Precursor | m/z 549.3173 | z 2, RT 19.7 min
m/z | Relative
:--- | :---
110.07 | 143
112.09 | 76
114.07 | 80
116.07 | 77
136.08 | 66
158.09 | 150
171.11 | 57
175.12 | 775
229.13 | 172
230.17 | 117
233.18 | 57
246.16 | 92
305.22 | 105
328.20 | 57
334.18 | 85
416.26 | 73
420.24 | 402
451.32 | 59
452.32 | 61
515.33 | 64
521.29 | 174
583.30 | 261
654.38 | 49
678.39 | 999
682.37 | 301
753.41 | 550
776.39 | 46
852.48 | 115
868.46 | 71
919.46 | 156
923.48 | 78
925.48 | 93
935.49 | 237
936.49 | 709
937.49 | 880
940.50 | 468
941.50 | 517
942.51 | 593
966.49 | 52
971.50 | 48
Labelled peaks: 175.12 = y1 +R, 246.16 = y2 +A, 416.26 = y4 +AV, 515.33 = y5 +V, 678.39 = y6 +Y, 420.24 = b1 +[TMTpro]-D, 583.30 = b2 +Y, 682.37 = b3 +V, 753.41 = b4 +A, 852.48 = b5 +V, 158.09 = y1-NH3, 229.13 = y2-NH3, 328.20 = y3-NH3, 654.38 = a3, 171.11 = internal VA, 334.18 = internal YVA, 112.09 = imm(R-NH3), 136.08 = imm(Y), 305.22 = intact tag
Best match: [TMTpro]-DYVAVAR
Conf.: firm, 99%
Runners-up: none
Elemental formula: C43[13C]7H81N11[15N]2O14 | Calculated mass: 1096.6201 Da | Precursor mass error: -0.1 ppm | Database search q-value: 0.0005 | Observed mass: 1096.620 Da | Stretches of unproven order: none

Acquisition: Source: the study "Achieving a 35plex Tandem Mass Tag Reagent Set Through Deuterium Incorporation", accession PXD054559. The sample is from Homo sapiens. Conditions of this sample: material: cells. The digestion used trypsin. Method used for fragmentation: HCD.